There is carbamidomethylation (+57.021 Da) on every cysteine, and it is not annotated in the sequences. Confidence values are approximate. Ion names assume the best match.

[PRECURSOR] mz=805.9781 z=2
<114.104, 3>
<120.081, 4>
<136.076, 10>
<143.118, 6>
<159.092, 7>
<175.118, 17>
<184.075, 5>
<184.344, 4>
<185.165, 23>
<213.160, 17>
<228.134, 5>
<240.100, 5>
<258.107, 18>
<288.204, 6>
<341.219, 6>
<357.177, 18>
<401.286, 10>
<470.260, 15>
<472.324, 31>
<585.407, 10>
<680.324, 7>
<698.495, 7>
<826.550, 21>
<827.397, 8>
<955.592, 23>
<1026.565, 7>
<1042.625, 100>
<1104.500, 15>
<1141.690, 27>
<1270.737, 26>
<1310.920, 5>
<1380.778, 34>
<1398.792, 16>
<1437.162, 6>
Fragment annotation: {"y9": 1042.63, "y12-H2O": 1380.78, "y4": 472.32, "y10": 1141.69, "y11": 1270.74, "a2": 185.17, "y8": 955.59, "y7": 826.55, "internal QE": 258.11, "internal VQE": 357.18, "b2": 213.16, "y1": 175.12, "y12": 1398.79, "b4": 470.26, "y3": 401.29, "y5": 585.41, "y6": 698.50, "b3": 341.22, "y2": 288.20, "internal QE-H2O": 240.10, "internal VQ": 228.13}
Candidates, best first:
1. IVQEVSEQLIALLR, near certain
Elemental formula: C72H127N19O22
Error: +0.8 ppm
Intensity explained: 83%
Bond coverage: 12 of 13
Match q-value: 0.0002
Protein match: Vitellogenin (NEMVEDRAFT_v1g205229, A7S177)
Precursor neutral mass: 1609.942 Da

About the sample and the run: Organism of origin: Nematostella vectensis. Protease used: trypsin. Acquisition was done on Q Exactive. Fragment peaks have been charge-reduced to 1+ wherever their charge could be determined.